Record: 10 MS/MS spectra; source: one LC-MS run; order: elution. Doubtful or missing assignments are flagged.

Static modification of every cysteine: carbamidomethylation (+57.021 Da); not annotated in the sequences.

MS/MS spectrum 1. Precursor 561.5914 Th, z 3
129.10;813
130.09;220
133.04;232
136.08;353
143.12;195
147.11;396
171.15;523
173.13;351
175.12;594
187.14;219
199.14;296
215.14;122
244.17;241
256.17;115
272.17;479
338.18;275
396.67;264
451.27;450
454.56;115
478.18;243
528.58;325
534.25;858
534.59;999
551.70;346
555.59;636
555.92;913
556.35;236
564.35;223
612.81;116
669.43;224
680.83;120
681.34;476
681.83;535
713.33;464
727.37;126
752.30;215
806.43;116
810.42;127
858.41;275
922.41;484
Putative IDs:
* QEHREEM(ox)M(diox)LLYR, probability 85%
* something else, probability 15%
Modified residues: oxidation on M7 and dioxidation on M8
Chemical formula: C69H111N21O24S2
Observed mass: 1681.752 Da
Ion assignments: [(136.08, "imm Y"), (175.12, "y1"), (338.18, "y2"), (396.67, "b6-NH3^2"), (451.27, "y3"), (551.70, "b8-NH3^2"), (555.59, "prec-H2O^3"), (555.92, "prec-NH3^3"), (564.35, "y4"), (713.33, "y10^2"), (727.37, "y5"), (810.42, "y6-CH4SO")]

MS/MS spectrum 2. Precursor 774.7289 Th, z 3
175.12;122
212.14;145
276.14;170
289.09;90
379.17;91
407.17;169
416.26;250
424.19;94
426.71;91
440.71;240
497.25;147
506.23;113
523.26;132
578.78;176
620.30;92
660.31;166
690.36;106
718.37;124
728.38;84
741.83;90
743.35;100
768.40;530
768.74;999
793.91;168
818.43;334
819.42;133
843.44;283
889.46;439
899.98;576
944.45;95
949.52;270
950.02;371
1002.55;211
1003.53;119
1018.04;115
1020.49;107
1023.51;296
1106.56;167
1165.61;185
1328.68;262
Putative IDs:
* M(ox)KPNQQHIYYIAGASIDEVK with an M+1 precursor, probability 90%
Modified residues: oxidation on M1
Chemical formula: C103H161N27O32S
Taxon: Nasonia vitripennis
Observed mass: 2321.165 Da (M+1 peak)
Ion assignments: [(212.14, "b2-CH4SO"), (276.14, "b2"), (440.71, "b7^2"), (497.25, "b8^2"), (578.78, "b9^2"), (660.31, "b10^2"), (690.36, "y6"), (743.35, "b6"), (818.43, "y8"), (889.46, "y9"), (1002.55, "y10"), (1023.51, "y18^2"), (1165.61, "y11"), (1328.68, "y12")]

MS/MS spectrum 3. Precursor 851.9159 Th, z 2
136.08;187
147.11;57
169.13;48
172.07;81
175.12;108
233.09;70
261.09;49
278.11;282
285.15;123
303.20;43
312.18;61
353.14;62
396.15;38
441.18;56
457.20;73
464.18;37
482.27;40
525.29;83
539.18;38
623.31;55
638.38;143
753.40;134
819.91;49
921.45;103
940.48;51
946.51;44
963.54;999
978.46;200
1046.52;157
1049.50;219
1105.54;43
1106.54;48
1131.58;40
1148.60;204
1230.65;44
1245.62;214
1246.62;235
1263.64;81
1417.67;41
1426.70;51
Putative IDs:
* NGLGDPVAGPGAAGEYTR with an M+1 precursor, probability 90%
Modified residues: none
Chemical formula: C72H112N22O26
Taxon: Nasonia vitripennis
Observed mass: 1701.817 Da (M+1 peak)
Ion assignments: [(136.08, "imm Y"), (172.07, "b2"), (175.12, "y1"), (285.15, "b3"), (457.20, "b5"), (623.31, "y13^2"), (921.45, "y9"), (978.46, "y10"), (1049.50, "y11"), (1245.62, "y13"), (1246.62, "y13 M+1"), (1417.67, "y15")]

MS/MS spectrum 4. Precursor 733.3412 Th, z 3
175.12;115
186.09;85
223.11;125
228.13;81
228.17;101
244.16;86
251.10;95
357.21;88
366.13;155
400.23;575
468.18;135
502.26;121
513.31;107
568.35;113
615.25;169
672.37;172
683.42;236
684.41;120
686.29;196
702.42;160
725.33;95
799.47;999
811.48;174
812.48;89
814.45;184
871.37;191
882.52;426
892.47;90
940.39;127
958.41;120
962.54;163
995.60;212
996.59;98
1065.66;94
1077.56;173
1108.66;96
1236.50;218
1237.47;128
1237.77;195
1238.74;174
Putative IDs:
* N(deam)SHQFAGQSYDYPSVQQLK, probability 80%
* NSHQ(deam)FAGQSYDYPSVQQLK, probability 15%
Same sequence; the site is what is uncertain.
Taxon: Nasonia vitripennis
Observed mass: 2197.002 Da
Ion assignments (top candidate): [(186.09, "internal-GQ"), (223.11, "internal-SY-CO"), (228.13, "internal-VQ"), (251.10, "internal-SY"), (366.13, "internal-SYD"), (400.23, "y7^2"), (468.18, "b4"), (615.25, "b5"), (684.41, "y6-H2O"), (686.29, "b6"), (702.42, "y6"), (799.47, "y7"), (871.37, "b8"), (940.39, "b9-H2O"), (958.41, "b9"), (962.54, "y8"), (1077.56, "y9"), (1236.50, "b11")]

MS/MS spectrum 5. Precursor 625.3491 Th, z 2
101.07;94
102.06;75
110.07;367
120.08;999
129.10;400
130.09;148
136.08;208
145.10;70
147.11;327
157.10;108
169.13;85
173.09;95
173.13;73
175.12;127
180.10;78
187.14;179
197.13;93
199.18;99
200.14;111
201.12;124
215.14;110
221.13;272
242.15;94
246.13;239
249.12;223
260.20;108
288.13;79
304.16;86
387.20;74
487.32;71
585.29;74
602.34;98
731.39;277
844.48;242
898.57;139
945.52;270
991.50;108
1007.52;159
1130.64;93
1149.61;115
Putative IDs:
* VGFTIEDNIIK with an M+1 precursor, probability 99%
Modified residues: none
Chemical formula: C57H93N13O18
Taxon: Nasonia vitripennis
Observed mass: 1248.684 Da (M+1 peak)
Ion assignments: [(102.06, "imm E"), (120.08, "imm F"), (129.10, "a2"), (130.09, "y1-NH3"), (147.11, "y1"), (157.10, "b2"), (187.14, "internal-TI-CO"), (197.13, "internal-TI-H2O"), (215.14, "internal-TI"), (221.13, "internal-FT-CO"), (249.12, "internal-FT"), (260.20, "y2"), (304.16, "b3"), (387.20, "b4-H2O"), (487.32, "y4"), (731.39, "y6"), (844.48, "y7"), (945.52, "y8"), (1149.61, "y10")]

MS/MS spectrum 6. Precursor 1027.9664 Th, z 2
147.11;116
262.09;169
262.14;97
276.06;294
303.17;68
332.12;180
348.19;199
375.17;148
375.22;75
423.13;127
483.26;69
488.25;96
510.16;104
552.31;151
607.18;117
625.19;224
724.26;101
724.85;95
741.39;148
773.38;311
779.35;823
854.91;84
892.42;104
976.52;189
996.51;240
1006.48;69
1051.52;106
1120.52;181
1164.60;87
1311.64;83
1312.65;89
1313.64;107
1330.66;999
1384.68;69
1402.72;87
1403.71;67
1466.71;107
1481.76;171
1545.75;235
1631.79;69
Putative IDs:
* DCFSDVPINNLPADDFSK with an M+1 precursor, probability 99%
Modified residues: only the fixed ones
Chemical formula: C89H132N22O32S
Taxon: Nasonia vitripennis
Observed mass: 2053.918 Da (M+1 peak)
Ion assignments: [(147.11, "y1"), (276.06, "b2"), (423.13, "b3"), (510.16, "b4"), (552.31, "internal-PINNL"), (607.18, "b5-H2O"), (625.19, "b5"), (724.26, "b6"), (779.35, "y7"), (1006.48, "y9"), (1120.52, "y10"), (1312.65, "y12-H2O"), (1313.64, "y12-NH3"), (1330.66, "y12"), (1631.79, "y15")]

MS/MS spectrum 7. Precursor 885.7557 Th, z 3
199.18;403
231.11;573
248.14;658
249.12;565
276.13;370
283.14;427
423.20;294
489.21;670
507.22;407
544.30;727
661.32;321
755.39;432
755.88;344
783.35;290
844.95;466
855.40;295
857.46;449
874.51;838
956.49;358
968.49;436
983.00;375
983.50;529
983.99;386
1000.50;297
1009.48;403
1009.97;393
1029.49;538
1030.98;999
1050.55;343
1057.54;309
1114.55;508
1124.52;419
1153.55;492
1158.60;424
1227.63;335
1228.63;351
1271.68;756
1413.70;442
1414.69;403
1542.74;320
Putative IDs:
* QFFTIASSTEEGELNDELVHLM(ox)K with an M+1 precursor, probability 85%
* something else, probability 15%
Modified residues: oxidation on M22
Chemical formula: C116H180N28O41S
Taxon: Nasonia vitripennis
Observed mass: 2654.245 Da (M+1 peak)
Ion assignments: [(248.14, "a2"), (276.13, "b2"), (423.20, "b3"), (507.22, "b4-NH3"), (544.30, "y4"), (983.50, "b9"), (1000.50, "y8"), (1009.48, "y18^2"), (1050.55, "y9-CH4SO"), (1114.55, "y9"), (1124.52, "b20^2"), (1227.63, "y10"), (1228.63, "y10 M+1"), (1413.70, "y12"), (1542.74, "y13")]

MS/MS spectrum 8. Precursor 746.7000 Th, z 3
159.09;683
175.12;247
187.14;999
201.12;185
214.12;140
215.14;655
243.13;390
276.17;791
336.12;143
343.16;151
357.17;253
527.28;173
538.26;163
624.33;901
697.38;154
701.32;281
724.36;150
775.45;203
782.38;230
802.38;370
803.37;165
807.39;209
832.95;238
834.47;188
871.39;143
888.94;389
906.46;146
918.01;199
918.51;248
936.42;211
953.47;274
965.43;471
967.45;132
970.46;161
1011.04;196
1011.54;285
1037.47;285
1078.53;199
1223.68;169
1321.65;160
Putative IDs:
* VKGLEADVM(ox)Q(deam)LTEDLTSSER, probability 40%
* VKGLEADVM(ox)QLTEDLTSSER with an M+1 precursor, probability 20%
* something else, probability 40%
The 1 Da shift has two readings: isotope or deamidation.
Observed mass: 2237.078 Da
Ion assignments (top candidate): [(175.12, "y1"), (807.39, "y7"), (936.42, "y8"), (1037.47, "y9")]

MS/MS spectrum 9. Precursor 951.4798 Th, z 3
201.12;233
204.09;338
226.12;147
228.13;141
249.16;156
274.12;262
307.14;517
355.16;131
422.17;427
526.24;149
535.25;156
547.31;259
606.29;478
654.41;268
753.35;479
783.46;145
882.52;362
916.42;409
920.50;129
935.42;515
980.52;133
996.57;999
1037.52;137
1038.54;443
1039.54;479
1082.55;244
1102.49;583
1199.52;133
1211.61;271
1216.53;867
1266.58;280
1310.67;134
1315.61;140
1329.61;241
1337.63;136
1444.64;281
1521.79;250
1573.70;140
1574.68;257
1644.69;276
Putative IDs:
* KDALLLEVNPLAEDINGEYFALDCK with an M+2 precursor, probability 99%
Modified residues: only the fixed ones
Chemical formula: C127H200N30O42S
Taxon: Nasonia vitripennis
Observed mass: 2851.418 Da (M+2 peak)
Ion assignments: [(226.12, "b2-H2O"), (228.13, "internal-IN"), (307.14, "y2"), (422.17, "y3"), (535.25, "y4"), (547.31, "b10^2"), (606.29, "y5"), (654.41, "b6"), (753.35, "y6"), (783.46, "b7"), (882.52, "b8"), (916.42, "y7"), (996.57, "b9"), (1102.49, "y9"), (1216.53, "y10"), (1329.61, "y11"), (1444.64, "y12"), (1521.79, "b14"), (1573.70, "y13"), (1644.69, "y14")]

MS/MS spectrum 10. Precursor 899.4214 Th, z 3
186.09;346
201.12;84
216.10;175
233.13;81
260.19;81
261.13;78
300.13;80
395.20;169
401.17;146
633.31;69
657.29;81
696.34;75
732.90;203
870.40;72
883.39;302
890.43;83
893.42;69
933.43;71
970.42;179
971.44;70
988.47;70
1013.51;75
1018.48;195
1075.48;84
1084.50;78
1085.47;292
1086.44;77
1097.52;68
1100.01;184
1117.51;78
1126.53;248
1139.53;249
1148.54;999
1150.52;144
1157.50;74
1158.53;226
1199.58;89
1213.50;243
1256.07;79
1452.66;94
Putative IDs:
* ANNTPYGLSAGVFTENLNTALEFSK + a calcium ion in place of two protons (+37.947 Da) (site open), probability 40%
* something else, probability 60%
Observed mass: 2695.242 Da
Ion assignments: [(186.09, "b2"), (201.12, "internal-LS"), (216.10, "internal-NT"), (300.13, "b3"), (401.17, "b4"), (893.42, "prec-H2O^3"), (933.43, "y17^2"), (971.44, "b10-H2O"), (1018.48, "y19^2"), (1100.01, "y20^2"), (1139.53, "y21-H2O^2"), (1148.54, "y21^2"), (1157.50, "y10-NH3"), (1256.07, "y23^2")]

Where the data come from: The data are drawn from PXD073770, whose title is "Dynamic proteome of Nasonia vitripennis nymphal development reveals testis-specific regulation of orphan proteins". Sample species: Nasonia vitripennis. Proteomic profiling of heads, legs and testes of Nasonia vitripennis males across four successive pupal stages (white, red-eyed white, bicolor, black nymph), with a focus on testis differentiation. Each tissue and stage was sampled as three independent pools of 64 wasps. Tissues crushed in liquid nitrogen, lysed in PBS with 0.1% SDS and protease inhibitors; 15 µg short-run SDS-PAGE, single band in-gel reduced, alkylated, trypsin-digested; label-free nanoLC-MS/MS on Q Exactive HF. Enzyme used for proteolysis: trypsin. Measurements were performed with Q Exactive HF as the instrument.